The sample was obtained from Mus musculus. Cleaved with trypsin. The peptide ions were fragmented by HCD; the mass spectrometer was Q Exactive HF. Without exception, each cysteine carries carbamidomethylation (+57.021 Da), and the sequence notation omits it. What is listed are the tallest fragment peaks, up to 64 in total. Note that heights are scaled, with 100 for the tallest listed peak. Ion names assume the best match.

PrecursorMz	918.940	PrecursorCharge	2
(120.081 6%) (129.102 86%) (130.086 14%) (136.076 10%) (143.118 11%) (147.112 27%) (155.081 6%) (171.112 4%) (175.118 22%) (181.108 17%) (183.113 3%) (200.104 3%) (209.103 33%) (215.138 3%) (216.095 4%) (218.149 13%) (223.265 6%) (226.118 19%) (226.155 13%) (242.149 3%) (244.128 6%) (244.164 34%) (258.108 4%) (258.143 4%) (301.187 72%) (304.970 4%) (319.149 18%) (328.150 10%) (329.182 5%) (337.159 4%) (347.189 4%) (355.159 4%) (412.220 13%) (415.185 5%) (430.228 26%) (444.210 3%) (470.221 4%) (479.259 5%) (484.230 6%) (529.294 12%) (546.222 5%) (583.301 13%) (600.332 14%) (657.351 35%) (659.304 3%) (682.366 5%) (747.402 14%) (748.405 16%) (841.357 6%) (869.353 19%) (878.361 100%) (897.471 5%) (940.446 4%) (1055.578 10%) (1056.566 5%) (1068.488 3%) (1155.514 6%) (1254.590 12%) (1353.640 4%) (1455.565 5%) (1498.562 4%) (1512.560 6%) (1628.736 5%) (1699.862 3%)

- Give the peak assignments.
  147.112 y1; 218.149 y2; 347.189 y3; 841.357 y7; 1068.488 y9; 1155.514 y10; 1254.590 y11; 1353.640 y12; 209.103 b2; 337.159 b3; 484.230 b4; 583.301 b5; 682.366 b6; 897.471 b8; 129.102 y1-18; 130.086 y1-17; 329.182 y3-18; 444.210 y4-18; 319.149 b3-18; 181.108 a2; 120.081 Imm-F; 136.076 Imm-Y

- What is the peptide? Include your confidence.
  HAQFVVSQVESYDEAK (0.99)

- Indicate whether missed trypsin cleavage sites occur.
  Count: 0.

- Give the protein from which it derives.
  DNA (cytosine-5)-methyltransferase 1 (Dnmt1, P13864), residues 559 to 574.

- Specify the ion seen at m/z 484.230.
  The identity of the m/z 484.230 peak is b4: the first 4 residues (HAQF), charge 1+.

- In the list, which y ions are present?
  y1, y2, y3, y7, y9, y10, y11 and y12.